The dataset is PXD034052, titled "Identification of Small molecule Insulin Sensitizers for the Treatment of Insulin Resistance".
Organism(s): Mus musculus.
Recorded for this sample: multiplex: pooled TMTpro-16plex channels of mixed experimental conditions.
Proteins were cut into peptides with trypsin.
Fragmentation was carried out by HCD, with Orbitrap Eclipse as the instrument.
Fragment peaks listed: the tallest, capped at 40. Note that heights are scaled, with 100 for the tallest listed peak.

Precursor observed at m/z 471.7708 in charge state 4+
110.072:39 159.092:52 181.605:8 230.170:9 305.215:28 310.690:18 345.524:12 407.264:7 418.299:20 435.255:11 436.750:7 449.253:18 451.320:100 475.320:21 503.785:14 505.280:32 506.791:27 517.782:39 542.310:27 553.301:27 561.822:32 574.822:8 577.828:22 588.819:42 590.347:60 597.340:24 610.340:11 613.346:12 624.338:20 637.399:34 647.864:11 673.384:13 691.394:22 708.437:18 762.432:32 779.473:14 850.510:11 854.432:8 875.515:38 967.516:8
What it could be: no reliable match
Measured neutral mass: 1883.054 Da